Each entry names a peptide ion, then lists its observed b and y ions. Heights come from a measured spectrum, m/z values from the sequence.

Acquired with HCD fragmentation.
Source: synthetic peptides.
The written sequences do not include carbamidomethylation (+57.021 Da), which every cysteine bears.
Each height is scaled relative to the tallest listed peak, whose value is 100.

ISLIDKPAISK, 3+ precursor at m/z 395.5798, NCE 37
147.113	40	y(1)
201.123	69	b(2)
234.145	63	y(2)
258.163	2	y(5)(2+)
314.207	5	b(3)
347.229	25	y(3)
379.724	1	y(7)(2+)
418.266	14	y(4)
436.266	6	y(8)(2+)
515.319	100	y(5)
643.414	23	y(6)
758.441	33	y(7)
871.525	13	y(8)

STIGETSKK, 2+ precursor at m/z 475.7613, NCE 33
147.113	13	y(1)
189.087	26	b(2)
275.208	10	y(2)
325.179	2	y(6)(2+)
359.193	2	b(4)
362.240	10	y(3)
381.721	12	y(7)(2+)
432.245	3	y(8)(2+)
463.287	16	y(4)
488.235	1	b(5)
592.330	8	y(5)
649.352	100	y(6)
762.436	52	y(7)
863.483	3	y(8)

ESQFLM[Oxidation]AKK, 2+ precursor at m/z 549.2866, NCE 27
147.113	46	y(1)
217.082	14	b(2)
275.208	15	y(2)
345.140	14	b(3)
346.245	30	y(3)
377.220	4	y(6)(2+)
441.249	38	y(7)(2+)
484.765	73	y(8)(2+)
492.209	10	b(4)
493.280	49	y(4)
605.293	5	b(5)
606.364	73	y(5)
752.328	3	b(6)
753.433	100	y(6)
823.365	6	b(7)
881.491	32	y(7)
951.460	8	b(8)
968.523	5	y(8)

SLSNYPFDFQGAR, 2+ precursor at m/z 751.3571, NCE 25
175.119	2	y(1)
201.123	9	b(2)
288.155	3	b(3)
303.178	4	y(3)
402.198	5	b(4)
431.236	3	y(4)
469.230	8	y(8)(2+)
550.762	8	y(9)(2+)
565.262	20	b(5)
578.305	6	y(5)
651.299	3	y(11)(2+)
693.331	4	y(6)
840.400	5	y(7)
937.453	100	y(8)
1100.516	9	y(9)
1214.559	4	y(10)
1301.591	6	y(11)

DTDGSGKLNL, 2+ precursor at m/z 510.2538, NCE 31
132.102	54	y(1)
217.082	79	b(2)
246.145	19	y(2)
359.229	9	y(3)
444.707	6	b(9)(2+)
452.740	7	y(9)(2+)
487.324	12	y(4)
544.345	37	y(5)
631.377	24	y(6)
661.279	5	b(7)
688.399	51	y(7)
774.363	14	b(8)
803.426	100	y(8)
888.406	23	b(9)

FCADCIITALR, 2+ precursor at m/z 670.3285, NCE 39
175.119	45	y(1)
288.203	10	y(2)
308.106	37	b(2)
359.240	17	y(3)
379.143	5	b(3)
460.288	43	y(4)
494.170	5	b(4)
573.372	63	y(5)
686.456	32	y(6)
846.487	69	y(7)
961.514	57	y(8)
1032.551	100	y(9)
1192.581	13	y(10)

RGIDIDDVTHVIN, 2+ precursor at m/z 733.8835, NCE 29
133.061	2	y(1)
246.145	4	y(2)
442.241	6	b(4)
482.272	2	y(4)
493.251	3	b(9)(2+)
561.781	100	b(10)(2+)
611.315	68	b(11)(2+)
667.857	20	b(12)(2+)
670.352	4	b(6)
785.379	9	b(7)
797.415	2	y(7)
884.447	5	b(8)
985.495	31	b(9)
1122.554	6	b(10)

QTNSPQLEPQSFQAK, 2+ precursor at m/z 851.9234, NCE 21
147.113	3	y(1)
218.150	6	y(2)
230.114	9	b(2)
344.156	4	b(3)
346.208	7	y(3)
431.188	22	b(4)
493.277	4	y(4)
528.241	2	b(5)
580.309	6	y(5)
636.833	34	y(11)(2+)
656.300	4	b(6)
680.349	6	y(12)(2+)
708.367	1	y(6)
737.370	8	y(13)(2+)
769.384	6	b(7)
787.894	3	y(14)(2+)
805.420	100	y(7)
898.427	20	b(8)
934.463	31	y(8)
1047.547	11	y(9)
1123.538	1	b(10)
1175.605	2	y(10)
1272.658	36	y(11)
1357.638	2	b(12)
1359.690	7	y(12)
1473.733	5	y(13)
1485.697	2	b(13)
1556.734	2	b(14)

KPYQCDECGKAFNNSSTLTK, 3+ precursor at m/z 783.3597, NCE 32
147.113	55	y(1)
226.155	55	b(2)
248.160	100	y(2)
361.245	34	y(3)
462.292	17	y(4)
517.277	14	b(4)
549.324	17	y(5)
633.766	21	b(10)(2+)
636.356	24	y(6)
669.284	45	b(11)(2+)
677.308	14	b(5)
714.351	21	y(13)(2+)
742.818	14	b(12)(2+)
750.399	34	y(7)
778.872	14	y(14)(2+)
792.334	45	b(6)
799.840	7	b(13)(2+)
856.861	10	b(14)(2+)
864.442	66	y(8)
916.401	17	y(16)(2+)
921.377	45	b(7)
980.430	21	y(17)(2+)
1011.511	93	y(9)
1061.962	34	y(18)(2+)
1081.408	31	b(8)
1082.548	100	y(10)
1101.483	17	b(19)(2+)
1110.488	48	y(19)(2+)
1138.429	55	b(9)
1266.524	10	b(10)
1267.664	10	y(12)
1427.695	10	y(13)

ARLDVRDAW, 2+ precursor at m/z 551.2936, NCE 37
205.097	25	y(1)
228.146	13	b(2)
276.134	6	y(2)
341.230	3	b(3)
356.217	12	b(6)(2+)
413.730	58	b(7)(2+)
449.249	7	b(8)(2+)
456.257	100	b(4)
515.775	3	y(8)(2+)
547.262	5	y(4)
555.325	12	b(5)
646.331	91	y(5)
761.358	21	y(6)
874.442	28	y(7)

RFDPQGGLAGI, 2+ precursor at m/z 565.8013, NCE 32
132.102	32	y(1)
189.123	51	y(2)
260.160	14	y(3)
304.177	2	b(2)
322.661	7	b(5)(2+)
351.172	21	b(6)(2+)
373.245	1	y(4)
379.683	21	b(7)(2+)
419.204	61	b(3)
436.225	6	b(8)(2+)
471.743	3	b(9)(2+)
487.287	1	y(6)
500.254	2	b(10)(2+)
516.257	2	b(4)
644.315	19	b(5)
701.337	8	b(6)
712.399	3	y(8)
758.358	100	b(7)
871.442	67	b(8)
942.479	47	b(9)
999.501	33	b(10)